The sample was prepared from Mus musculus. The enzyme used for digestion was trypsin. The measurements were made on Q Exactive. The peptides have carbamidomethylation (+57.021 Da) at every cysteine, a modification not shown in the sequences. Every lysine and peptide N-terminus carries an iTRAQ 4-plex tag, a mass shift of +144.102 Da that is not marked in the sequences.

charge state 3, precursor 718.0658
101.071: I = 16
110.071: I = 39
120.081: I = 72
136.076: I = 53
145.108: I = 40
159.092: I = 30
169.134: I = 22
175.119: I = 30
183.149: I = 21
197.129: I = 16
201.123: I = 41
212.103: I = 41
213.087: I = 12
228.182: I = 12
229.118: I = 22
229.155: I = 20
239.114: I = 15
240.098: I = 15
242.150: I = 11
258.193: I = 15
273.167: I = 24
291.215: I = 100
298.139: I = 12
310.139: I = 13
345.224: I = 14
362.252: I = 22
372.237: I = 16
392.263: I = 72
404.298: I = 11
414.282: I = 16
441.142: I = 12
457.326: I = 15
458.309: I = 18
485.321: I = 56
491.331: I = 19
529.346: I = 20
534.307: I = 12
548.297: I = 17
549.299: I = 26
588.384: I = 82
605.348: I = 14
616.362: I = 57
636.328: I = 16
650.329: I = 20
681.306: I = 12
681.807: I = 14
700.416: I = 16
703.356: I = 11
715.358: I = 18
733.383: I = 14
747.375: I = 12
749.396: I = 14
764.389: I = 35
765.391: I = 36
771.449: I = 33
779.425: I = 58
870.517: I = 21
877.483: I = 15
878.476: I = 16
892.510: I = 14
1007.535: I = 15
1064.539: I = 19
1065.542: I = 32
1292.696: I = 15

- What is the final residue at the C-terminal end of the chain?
  That is lysine (K).

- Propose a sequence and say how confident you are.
  LNLMYIDSIDLEPVTK
Assignment confidence: very strong

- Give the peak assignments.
  291.215 (y1+), 588.384 (y4+), 392.263 (y2+), 779.425 (b5+), 616.362 (b4+), 485.321 (b3+), 136.076 (Imm-Y), 145.108 (tag ion), 491.331 (y3+), 372.237 (b2+), 457.326 (a3+), 258.193 (b1+), 1007.535 (b7+), 892.510 (b6+)

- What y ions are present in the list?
  y1, y2, y3 and y4.

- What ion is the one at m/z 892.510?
  The signal at m/z 892.510 corresponds to b6+, namely the first 6 residues (LNLMYI), charge 1+.

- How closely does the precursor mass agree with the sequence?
  The error is +0.7 ppm, given a calculated m/z of 718.0653.

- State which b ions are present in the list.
  b1, b2, b3, b4, b5, b6 and b7.